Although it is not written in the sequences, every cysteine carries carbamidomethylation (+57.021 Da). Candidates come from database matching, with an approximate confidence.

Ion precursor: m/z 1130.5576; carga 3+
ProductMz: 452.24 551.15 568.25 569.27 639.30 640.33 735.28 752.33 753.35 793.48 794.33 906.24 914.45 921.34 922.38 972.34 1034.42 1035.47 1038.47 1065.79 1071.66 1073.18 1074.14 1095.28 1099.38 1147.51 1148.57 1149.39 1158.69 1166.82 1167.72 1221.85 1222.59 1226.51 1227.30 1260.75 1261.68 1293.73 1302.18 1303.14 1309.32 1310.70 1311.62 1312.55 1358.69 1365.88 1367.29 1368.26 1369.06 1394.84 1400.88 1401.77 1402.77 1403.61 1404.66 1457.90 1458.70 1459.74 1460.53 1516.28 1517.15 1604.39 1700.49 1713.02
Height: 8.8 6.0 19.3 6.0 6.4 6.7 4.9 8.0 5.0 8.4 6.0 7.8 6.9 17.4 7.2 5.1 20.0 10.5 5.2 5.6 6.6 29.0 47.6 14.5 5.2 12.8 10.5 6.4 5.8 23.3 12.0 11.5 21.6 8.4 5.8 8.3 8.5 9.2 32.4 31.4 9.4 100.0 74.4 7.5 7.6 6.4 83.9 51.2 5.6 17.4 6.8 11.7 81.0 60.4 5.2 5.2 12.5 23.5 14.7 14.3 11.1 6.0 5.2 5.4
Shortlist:
1) ETGANLAICQWGFDDEANHLLLQNNLPAVR(+10) [90%]
Modifications: a heavy SILAC label on R30 | Share of listed intensity explained: 43% | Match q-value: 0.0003 | Protein: T-complex protein 1 subunit epsilon (CCT5, P48643) | Position in protein: 294-323 | Taxon: Homo sapiens | Order not fixed by the main ion series: E1-A4, N5-L6, C9-Q10, G12-H19, N24-L26, P27-R30
Labelled peaks:
  452.24 y4
  793.48 y7 +NNL
  921.34 y8 +Q
  1034.42 y9 +L
  1147.51 y10 +L
  1260.75 y11 +L
  1073.18 y19²⁺
  1166.82 y20²⁺ +W
  1310.70 y22²⁺ +CQ
  1367.29 y23²⁺ +I
  1402.77 y24²⁺ +A
  1516.28 y26²⁺ +NL
  568.25 b6-H2O
  639.30 b7-H2O
  752.33 b8-H2O
  569.27 b6-H2O 13C
  922.38 y8 13C
  1035.47 y9 13C
  1148.57 y10 13C

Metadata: The sample was taken from Homo sapiens. SILAC-labelled (light/medium/heavy) RPE-1 cells lysed in NP40 buffer; GFP nanotrap immunoisolation; pooled beads eluted in LDS buffer; SDS-PAGE separation; LC-MS/MS on LTQ Orbitrap Velos. Sample details: strain: RPE-1; material: cell lysate; extract: GFP nanotrap immunoprecipitation; silac channels: GFP (light), GFP-SNX3 (medium), GFP-SNX12 (heavy). The sample was digested using trypsin. The measurements used LTQ Orbitrap Velos as the mass spectrometer and CID for fragmentation. Fragment tolerance: 0.5 m/z.